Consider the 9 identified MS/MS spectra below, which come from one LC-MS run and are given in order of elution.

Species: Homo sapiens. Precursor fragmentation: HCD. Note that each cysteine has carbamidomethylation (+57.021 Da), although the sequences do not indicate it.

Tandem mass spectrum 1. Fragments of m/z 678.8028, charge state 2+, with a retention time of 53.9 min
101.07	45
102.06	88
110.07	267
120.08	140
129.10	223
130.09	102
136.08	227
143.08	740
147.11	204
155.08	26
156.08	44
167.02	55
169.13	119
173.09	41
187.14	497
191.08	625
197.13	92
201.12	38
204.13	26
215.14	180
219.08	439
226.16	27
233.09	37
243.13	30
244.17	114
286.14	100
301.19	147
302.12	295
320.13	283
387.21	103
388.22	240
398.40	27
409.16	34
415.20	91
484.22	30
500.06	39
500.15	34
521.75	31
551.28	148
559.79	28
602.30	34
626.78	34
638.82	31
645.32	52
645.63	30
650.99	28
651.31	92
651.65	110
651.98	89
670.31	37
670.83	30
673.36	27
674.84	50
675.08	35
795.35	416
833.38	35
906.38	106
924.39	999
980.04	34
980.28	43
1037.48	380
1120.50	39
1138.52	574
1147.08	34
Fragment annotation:
147.11 → y1 +K
244.17 → y2 +P
301.19 → y3 +G
388.22 → y4 +S
551.28 → y5 +Y
795.35 → y7 +DE
924.39 → y8 +E
1037.48 → y9 +I
1138.52 → y10 +T
219.08 → b2 +SM
320.13 → b3 +T
129.10 → y1-H2O
130.09 → y1-NH3
226.16 → y2-H2O
906.38 → y8-H2O
1120.50 → y10-H2O
626.78 → y11-NH3²⁺
302.12 → b3-H2O
415.20 → b4-H2O
191.08 → a2
155.08 → int. GP
187.14 → int. TI-CO
197.13 → int. TI-H2O
215.14 → int. TI
233.09 → int. MT
243.13 → int. IE
102.06 → imm. E
136.08 → imm. Y
Matches:
1) SMTIEDEYSGPK - 0.99
Elemental formula: C57H89N13O23S
Measured neutral mass: 1355.591 Da
Order not shown by the fragments: S1-M2, D6-E7

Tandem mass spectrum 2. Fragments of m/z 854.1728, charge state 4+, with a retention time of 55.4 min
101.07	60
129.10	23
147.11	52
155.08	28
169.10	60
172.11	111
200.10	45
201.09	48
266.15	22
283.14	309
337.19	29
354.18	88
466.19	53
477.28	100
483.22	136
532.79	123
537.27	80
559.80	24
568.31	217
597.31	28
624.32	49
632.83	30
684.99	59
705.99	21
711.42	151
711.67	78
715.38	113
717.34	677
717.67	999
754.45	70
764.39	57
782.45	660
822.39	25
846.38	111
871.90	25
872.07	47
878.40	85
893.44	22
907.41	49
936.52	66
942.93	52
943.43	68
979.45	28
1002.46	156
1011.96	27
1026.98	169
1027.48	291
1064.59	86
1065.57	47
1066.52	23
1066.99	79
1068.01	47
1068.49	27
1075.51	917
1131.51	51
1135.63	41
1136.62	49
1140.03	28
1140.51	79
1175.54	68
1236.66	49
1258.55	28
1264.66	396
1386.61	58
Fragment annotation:
147.11 → y1 +K
715.38 → y6
1258.55 → y11
1386.61 → y13 +GA
871.90 → y16²⁺ +EVQ
907.41 → y17²⁺ +A
942.93 → y18²⁺ +A
1026.98 → y20²⁺ +PA
684.99 → y20³⁺
1075.51 → y21²⁺ +P
717.34 → y21³⁺
1140.03 → y22²⁺ +E
1175.54 → y23²⁺ +A
711.42 → b6
782.45 → b7 +A
936.52 → b9 +PG
1064.59 → b10 +Q
532.79 → b10²⁺
1135.63 → b11 +A
568.31 → b11²⁺
1264.66 → b12 +E
632.83 → b12²⁺
129.10 → y1-H2O
1066.52 → y21-H2O²⁺
1066.99 → y21-NH3²⁺
1131.51 → y22-NH3²⁺
559.80 → b11-NH3²⁺
624.32 → b12-NH3²⁺
155.08 → int. PG
169.10 → int. AP
172.11 → int. AQ-CO
200.10 → int. AQ
201.09 → int. EA
266.15 → int. PPA
283.14 → int. PGQ
337.19 → int. PPAA
354.18 → int. APGQ
483.22 → int. PGQAE
537.27 → int. PPAAAE
101.07 → imm. Q
717.67 → y21³⁺ 13C
943.43 → y18²⁺ 13C
1027.48 → y20²⁺ 13C
Matches:
1) LLRAQEAPGQAEPPAAAEVQGAGNENEPREADK - 0.90
Elemental formula: C142H229N45O53
Measured neutral mass: 3412.662 Da
Order not shown by the fragments: L1-E6, P8-G9, P14-A15, E18-Q20, G21-A22, G23-E27, P28-D32

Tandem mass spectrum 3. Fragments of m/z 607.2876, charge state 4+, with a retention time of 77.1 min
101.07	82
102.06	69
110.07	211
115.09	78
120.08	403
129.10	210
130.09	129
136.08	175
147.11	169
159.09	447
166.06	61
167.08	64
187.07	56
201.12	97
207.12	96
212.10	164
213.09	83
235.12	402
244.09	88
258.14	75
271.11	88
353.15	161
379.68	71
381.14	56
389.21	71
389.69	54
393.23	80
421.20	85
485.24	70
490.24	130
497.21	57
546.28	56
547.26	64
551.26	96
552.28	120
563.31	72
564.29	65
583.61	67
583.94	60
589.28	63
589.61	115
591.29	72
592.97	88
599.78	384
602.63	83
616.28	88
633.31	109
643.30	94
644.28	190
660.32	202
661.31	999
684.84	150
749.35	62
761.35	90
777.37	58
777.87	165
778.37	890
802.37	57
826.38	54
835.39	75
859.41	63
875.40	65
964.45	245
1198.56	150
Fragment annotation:
147.11 → y1 +K
389.21 → y3 +NQ
552.28 → y4 +Y
778.37 → y6 +PE
389.69 → y6²⁺
964.45 → y7 +W
551.26 → y8²⁺ +H
1198.56 → y9 +P
599.78 → y9²⁺
684.84 → y11²⁺ +GL
749.35 → y12²⁺ +E
777.87 → y13²⁺ +G
589.28 → y15³⁺ +PN
490.24 → b4
547.26 → b5 +G
661.31 → b6 +N
379.68 → b7²⁺ +P
129.10 → y1-H2O
130.09 → y1-NH3
258.14 → y2-NH3
761.35 → y6-NH3
826.38 → y14-NH3²⁺
643.30 → b6-H2O
644.28 → b6-NH3
633.31 → a6
187.07 → int. GE
207.12 → int. PH-CO
212.10 → int. NP
235.12 → int. PH
244.09 → int. GEG
421.20 → int. PHW
101.07 → imm. Q
102.06 → imm. E
110.07 → imm. H
120.08 → imm. F
136.08 → imm. Y
159.09 → imm. W
589.61 → y15³⁺ 13C
Matches:
1) FARN[+0.9840]GNPNGEGLPHWPEYNQK - 0.98
Elemental formula: C108H152N32O33
Measured neutral mass: 2425.121 Da
Order not shown by the fragments: F1-N4, G11-L12, P16-E17, N19-Q20

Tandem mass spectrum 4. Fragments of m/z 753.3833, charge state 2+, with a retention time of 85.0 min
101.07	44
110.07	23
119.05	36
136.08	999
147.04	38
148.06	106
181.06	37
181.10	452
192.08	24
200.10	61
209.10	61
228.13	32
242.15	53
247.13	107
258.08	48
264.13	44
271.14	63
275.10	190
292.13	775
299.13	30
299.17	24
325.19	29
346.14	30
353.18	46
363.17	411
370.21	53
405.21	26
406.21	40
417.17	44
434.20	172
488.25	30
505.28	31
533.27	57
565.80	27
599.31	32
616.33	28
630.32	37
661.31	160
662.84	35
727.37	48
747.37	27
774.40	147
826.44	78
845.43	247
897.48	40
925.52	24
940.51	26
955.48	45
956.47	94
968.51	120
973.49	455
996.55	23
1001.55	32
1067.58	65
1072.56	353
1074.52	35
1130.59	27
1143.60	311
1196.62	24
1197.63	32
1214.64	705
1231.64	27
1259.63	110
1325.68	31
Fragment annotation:
148.06 → y1 +E
247.13 → y2 +V
661.31 → y5 +REE
774.40 → y6 +L
845.43 → y7 +A
973.49 → y8 +Q
1072.56 → y9 +V
1143.60 → y10 +A
1214.64 → y11 +A
292.13 → b2 +YQ
363.17 → b3 +A
434.20 → b4 +A
533.27 → b5 +V
1001.55 → b9
1130.59 → b10 +E
565.80 → b10²⁺
1259.63 → b11 +E
630.32 → b11²⁺
955.48 → y8-H2O
956.47 → y8-NH3
1196.62 → y11-H2O
599.31 → y11-NH3²⁺
1325.68 → y12-NH3
662.84 → y12-H2O²⁺
275.10 → b2-NH3
346.14 → b3-NH3
417.17 → b4-NH3
264.13 → a2
406.21 → a4
1231.64 → a11
200.10 → int. QA
228.13 → int. VQ
242.15 → int. AAV
271.14 → int. QAA
299.17 → int. AVQ
370.21 → int. QAAV
101.07 → imm. Q
136.08 → imm. Y
1197.63 → y11-H2O 13C
Matches:
1) YQAAVQALREEVE - 0.99
Elemental formula: C65H104N18O23
Measured neutral mass: 1504.752 Da
Order not shown by the fragments: Y1-Q2

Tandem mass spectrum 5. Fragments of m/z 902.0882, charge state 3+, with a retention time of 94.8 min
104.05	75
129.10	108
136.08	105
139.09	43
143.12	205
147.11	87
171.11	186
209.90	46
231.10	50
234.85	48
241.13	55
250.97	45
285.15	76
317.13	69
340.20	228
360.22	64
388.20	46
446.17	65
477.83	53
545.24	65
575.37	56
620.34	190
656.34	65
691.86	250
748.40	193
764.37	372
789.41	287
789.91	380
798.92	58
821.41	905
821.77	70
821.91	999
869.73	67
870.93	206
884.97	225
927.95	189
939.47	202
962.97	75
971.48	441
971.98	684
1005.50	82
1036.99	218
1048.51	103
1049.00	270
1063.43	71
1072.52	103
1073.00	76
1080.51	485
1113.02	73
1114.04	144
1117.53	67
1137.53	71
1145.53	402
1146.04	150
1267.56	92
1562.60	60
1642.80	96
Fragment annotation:
147.11 → y1 +K
360.22 → y4 +GGV
620.34 → y6 +PY
821.41 → y15²⁺
870.93 → y16²⁺ +V
927.95 → y17²⁺ +N
971.48 → y18²⁺ +S
1036.99 → y19²⁺ +M
1080.51 → y20²⁺ +S
1267.56 → y24²⁺
171.11 → b2 +VA
285.15 → b4 +GG
545.24 → b6 +ME
129.10 → y1-H2O
764.37 → y14-NH3²⁺
789.41 → y15-CH4SO²⁺
939.47 → y18-CH4SO²⁺
962.97 → y18-NH3²⁺
1048.51 → y20-CH4SO²⁺
143.12 → a2
104.05 → imm. M
136.08 → imm. Y
789.91 → y15-CH4SO²⁺ 13C
821.91 → y15²⁺ 13C
971.98 → y18²⁺ 13C
Matches:
1) VAGGMESMSNVPYVM[+15.9949]NRGSTPYGGVK - 0.90
Elemental formula: C114H182N32O38S3
Measured neutral mass: 2703.243 Da
Order not shown by the fragments: V1-A2, M5-E6, P12-T20, P21-Y22, G23-V25

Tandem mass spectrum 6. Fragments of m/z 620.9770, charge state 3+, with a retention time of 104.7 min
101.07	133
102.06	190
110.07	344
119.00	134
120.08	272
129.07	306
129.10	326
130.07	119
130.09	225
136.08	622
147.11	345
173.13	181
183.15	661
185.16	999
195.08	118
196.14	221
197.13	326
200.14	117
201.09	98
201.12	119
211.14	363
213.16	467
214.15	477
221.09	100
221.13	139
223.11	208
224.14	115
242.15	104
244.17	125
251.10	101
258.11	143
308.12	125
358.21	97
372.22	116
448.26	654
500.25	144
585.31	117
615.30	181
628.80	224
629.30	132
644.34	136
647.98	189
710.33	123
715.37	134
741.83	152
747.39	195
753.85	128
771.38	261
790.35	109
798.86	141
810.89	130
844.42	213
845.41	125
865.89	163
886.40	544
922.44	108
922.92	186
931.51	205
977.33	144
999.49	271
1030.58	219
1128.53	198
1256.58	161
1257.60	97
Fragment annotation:
147.11 → y1 +K
448.26 → y4 +PGF
585.31 → y5 +H
771.38 → y7 +AD
886.40 → y8 +D
999.49 → y9 +L
500.25 → y9²⁺
1128.53 → y10 +E
1256.58 → y12 +GA
628.80 → y12²⁺
710.33 → y13²⁺ +Y
753.85 → y14²⁺ +S
242.15 → b2 +QI
129.10 → y1-H2O
130.09 → y1-NH3
224.14 → b2-H2O
644.34 → b6-H2O
715.37 → b7-H2O
844.42 → b8-H2O
845.41 → b8-NH3
101.07 → a1
214.15 → a2
615.30 → parent-NH3³⁺
129.07 → int. GA
173.13 → int. LS-CO
201.09 → int. AE
201.12 → int. LS
221.09 → int. YG
223.11 → int. SY-CO
251.10 → int. SY
258.11 → int. GAE
308.12 → int. SYG
102.06 → imm. E
110.07 → imm. H
120.08 → imm. F
136.08 → imm. Y
Matches:
1) QILSYGAELDADHPGFK - 0.99
Elemental formula: C84H125N21O27
Measured neutral mass: 1859.909 Da
Order not shown by the fragments: Q1-I2, G6-A7, A11-D12, P14-F16

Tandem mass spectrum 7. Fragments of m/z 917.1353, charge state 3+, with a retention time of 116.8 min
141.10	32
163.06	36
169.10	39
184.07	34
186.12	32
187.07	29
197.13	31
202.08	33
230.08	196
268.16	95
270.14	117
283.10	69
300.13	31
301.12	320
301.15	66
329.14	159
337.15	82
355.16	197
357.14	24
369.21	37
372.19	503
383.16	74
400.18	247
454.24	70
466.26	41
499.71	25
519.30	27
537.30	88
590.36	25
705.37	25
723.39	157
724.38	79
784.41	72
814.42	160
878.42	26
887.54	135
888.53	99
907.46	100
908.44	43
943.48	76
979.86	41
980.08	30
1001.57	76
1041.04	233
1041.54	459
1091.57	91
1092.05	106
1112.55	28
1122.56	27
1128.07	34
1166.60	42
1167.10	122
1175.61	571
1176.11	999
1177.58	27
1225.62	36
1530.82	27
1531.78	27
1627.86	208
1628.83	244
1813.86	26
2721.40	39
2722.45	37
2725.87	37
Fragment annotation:
590.36 → y5
887.54 → y8 +PSL
1001.57 → y9 +N
1627.86 → y15
814.42 → y15²⁺
907.46 → y16²⁺ +W
1041.04 → y19²⁺ +PVA
1091.57 → y20²⁺ +T
1175.61 → y22²⁺ +PA
187.07 → b2 +AN[+0.9840]
301.12 → b3 +N
400.18 → b4 +V
1122.56 → b11
1166.60 → y22-H2O²⁺
1167.10 → y22-NH3²⁺
283.10 → b3-H2O
383.16 → b4-NH3
372.19 → a4
268.16 → int. VPA
270.14 → int. PAT
300.13 → int. GQN
329.14 → int. N[+0.9840]NV
369.21 → int. VPAT
454.24 → int. PVAW
466.26 → int. PATPV
1041.54 → y19²⁺ 13C
1176.11 → y22²⁺ 13C
Matches:
1) AN[+0.9840]NVPATPVAWPSQEGQNPSLSSIRK - 0.90
Elemental formula: C119H189N35O40
Measured neutral mass: 2748.384 Da
Order not shown by the fragments: A1-N2, P5-A6, P8-A10, P12-Q17, P19-L21, S22-K26

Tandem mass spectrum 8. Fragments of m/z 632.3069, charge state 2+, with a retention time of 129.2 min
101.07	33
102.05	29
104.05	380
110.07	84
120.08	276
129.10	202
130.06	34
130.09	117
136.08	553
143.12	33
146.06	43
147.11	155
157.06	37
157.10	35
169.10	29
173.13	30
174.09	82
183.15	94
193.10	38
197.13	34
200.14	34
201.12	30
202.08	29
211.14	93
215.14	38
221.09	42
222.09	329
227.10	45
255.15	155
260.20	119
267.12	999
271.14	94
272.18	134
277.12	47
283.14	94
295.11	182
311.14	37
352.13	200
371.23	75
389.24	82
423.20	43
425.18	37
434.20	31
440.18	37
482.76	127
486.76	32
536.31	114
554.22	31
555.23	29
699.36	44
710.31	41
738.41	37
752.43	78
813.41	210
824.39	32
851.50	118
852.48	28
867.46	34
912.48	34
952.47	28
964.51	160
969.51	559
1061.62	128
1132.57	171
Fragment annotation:
147.11 → y1 +K
260.20 → y2 +I
389.24 → y3 +E
536.31 → y4 +F
699.36 → y5 +Y
813.41 → y6 +N
912.48 → y7 +V
969.51 → y8 +G
1132.57 → y9 +Y
295.11 → b2 +MY
352.13 → b3 +G
129.10 → y1-H2O
130.09 → y1-NH3
371.23 → y3-H2O
952.47 → y8-NH3
267.12 → a2
157.10 → int. GV
193.10 → int. YG-CO
221.09 → int. YG
271.14 → int. GVN
277.12 → int. FE
283.14 → int. YF-CO
311.14 → int. YF
425.18 → int. NYF
434.20 → int. YGVN
440.18 → int. YFE
102.05 → imm. E
104.05 → imm. M
120.08 → imm. F
136.08 → imm. Y
Matches:
1) MYGVNYFEIK - 0.99
Elemental formula: C60H86N12O16S
Measured neutral mass: 1262.599 Da
Order not shown by the fragments: none

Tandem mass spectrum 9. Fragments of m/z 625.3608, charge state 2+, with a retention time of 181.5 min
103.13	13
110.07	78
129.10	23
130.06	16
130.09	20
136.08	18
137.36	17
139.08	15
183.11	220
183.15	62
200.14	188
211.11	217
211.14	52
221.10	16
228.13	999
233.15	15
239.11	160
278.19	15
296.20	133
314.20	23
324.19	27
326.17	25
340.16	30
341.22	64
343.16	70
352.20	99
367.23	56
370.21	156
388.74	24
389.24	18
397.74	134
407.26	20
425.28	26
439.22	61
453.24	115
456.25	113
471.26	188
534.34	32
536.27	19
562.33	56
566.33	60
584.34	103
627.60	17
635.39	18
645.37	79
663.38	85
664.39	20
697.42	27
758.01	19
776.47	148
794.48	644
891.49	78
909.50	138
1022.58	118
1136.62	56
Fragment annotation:
233.15 → y2 +TL
370.21 → y3 +H
471.26 → y4 +T
584.34 → y5 +I
697.42 → y6 +L
794.48 → y7 +P
397.74 → y7²⁺
909.50 → y8 +D
1022.58 → y9 +L
1136.62 → y10 +N
228.13 → b2 +LN
341.22 → b3 +L
456.25 → b4 +D
352.20 → y3-H2O
453.24 → y4-H2O
566.33 → y5-H2O
776.47 → y7-H2O
388.74 → y7-H2O²⁺
891.49 → y8-H2O
211.11 → b2-NH3
324.19 → b3-NH3
439.22 → b4-NH3
536.27 → b5-NH3
200.14 → a2
183.15 → int. PL-CO
211.14 → int. PL
221.10 → int. TH-H2O
239.11 → int. TH
326.17 → int. LDP
340.16 → int. THT
343.16 → int. NLD
425.28 → int. PLIT
562.33 → int. PLITH
663.38 → int. PLITHT
110.07 → imm. H
Matches:
1) LNLDPLITHTL - 0.99
Elemental formula: C57H96N14O17
Measured neutral mass: 1248.707 Da
Order not shown by the fragments: T10-L11